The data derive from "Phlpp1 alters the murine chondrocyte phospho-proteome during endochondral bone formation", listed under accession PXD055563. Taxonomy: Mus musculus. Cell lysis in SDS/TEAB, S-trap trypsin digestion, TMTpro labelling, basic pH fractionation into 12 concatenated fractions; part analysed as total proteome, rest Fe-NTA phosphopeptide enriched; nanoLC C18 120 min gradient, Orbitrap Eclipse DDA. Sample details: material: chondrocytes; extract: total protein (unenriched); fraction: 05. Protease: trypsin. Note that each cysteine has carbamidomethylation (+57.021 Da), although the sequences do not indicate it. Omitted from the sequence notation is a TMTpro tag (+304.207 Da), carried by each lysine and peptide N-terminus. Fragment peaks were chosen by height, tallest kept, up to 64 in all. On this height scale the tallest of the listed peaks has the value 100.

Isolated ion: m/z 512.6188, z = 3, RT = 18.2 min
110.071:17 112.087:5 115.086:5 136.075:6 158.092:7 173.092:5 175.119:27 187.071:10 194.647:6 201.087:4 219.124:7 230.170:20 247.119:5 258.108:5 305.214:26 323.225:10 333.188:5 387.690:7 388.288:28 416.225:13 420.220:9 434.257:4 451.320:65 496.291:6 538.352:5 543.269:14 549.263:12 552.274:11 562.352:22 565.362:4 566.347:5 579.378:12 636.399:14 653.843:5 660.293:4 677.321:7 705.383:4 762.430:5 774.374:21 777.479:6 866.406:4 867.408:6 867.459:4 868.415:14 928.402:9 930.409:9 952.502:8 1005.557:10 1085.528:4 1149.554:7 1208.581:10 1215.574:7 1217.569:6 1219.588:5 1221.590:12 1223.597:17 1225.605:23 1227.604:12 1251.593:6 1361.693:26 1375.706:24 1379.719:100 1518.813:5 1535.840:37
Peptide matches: {"ERDQHDK": "90%"}
Modifications: only the fixed ones
Calculated monoisotopic mass: 1534.8349 Da
Mass error: -0.2 ppm
Matched intensity: 22%
Cleavages seen: 4 of 6
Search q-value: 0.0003
Measured neutral mass: 1534.835 Da
Annotation:
110.071 17 imm. H
112.087 5 imm. R-NH3
115.086 5 ?
136.075 6 ?
158.092 7 ?
173.092 5 ?
175.119 27 ?
187.071 10 ?
194.647 6 ?
201.087 4 ?
219.124 7 ?
230.170 20 ?
247.119 5 ?
258.108 5 ?
305.214 26 tag ion
323.225 10 ?
333.188 5 ?
387.690 7 ?
388.288 28 ?
416.225 13 ?
420.220 9 ?
434.257 4 b1
451.320 65 y1
496.291 6 ?
538.352 5 ?
543.269 14 b6++
549.263 12 ?
552.274 11 ?
562.352 22 ?
565.362 4 ?
566.347 5 y2
579.378 12 ?
636.399 14 ?
653.843 5 ?
660.293 4 ?
677.321 7 ?
705.383 4 b3
762.430 5 ?
774.374 21 ?
777.479 6 ?
866.406 4 ?
867.408 6 ?
867.459 4 ?
868.415 14 ?
928.402 9 ?
930.409 9 ?
952.502 8 ?
1005.557 10 ?
1085.528 4 b6
1149.554 7 ?
1208.581 10 ?
1215.574 7 ?
1217.569 6 ?
1219.588 5 ?
1221.590 12 ?
1223.597 17 ?
1225.605 23 ?
1227.604 12 ?
1251.593 6 ?
1361.693 26 ?
1375.706 24 ?
1379.719 100 ?
1518.813 5 ?
1535.840 37 parent